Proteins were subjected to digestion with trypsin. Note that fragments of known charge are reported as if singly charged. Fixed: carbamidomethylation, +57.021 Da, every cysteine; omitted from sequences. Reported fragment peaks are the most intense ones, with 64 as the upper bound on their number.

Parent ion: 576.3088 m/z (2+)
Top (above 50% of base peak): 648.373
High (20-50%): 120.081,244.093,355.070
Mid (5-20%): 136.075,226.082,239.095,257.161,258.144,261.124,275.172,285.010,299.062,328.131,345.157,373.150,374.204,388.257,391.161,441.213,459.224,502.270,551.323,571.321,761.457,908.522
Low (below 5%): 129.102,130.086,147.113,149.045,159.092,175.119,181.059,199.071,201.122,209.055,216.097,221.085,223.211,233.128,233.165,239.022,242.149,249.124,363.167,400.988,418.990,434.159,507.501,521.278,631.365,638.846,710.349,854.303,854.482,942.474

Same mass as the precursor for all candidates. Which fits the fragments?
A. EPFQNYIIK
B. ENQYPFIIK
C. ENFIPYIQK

Select C (ENFIPYIQK).

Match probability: 99%
Assignments: 120.08 immonium F; 129.10 y1-18; 130.09 y1-17; 136.08 immonium Y; 147.11 y1; 216.10 a2; 226.08 b2-18; 233.13 int(PY-28); 242.15 int(IQ); 244.09 b2; 257.16 y2-18; 258.14 y2-17; 261.12 int(PY); 275.17 y2; 363.17 a3; 373.15 b3-18; 388.26 y3; 391.16 b3; 502.27 int(PYIQ); 521.28 int(FIPY); 551.32 y4; 648.37 y5; 761.46 y6; 908.52 y7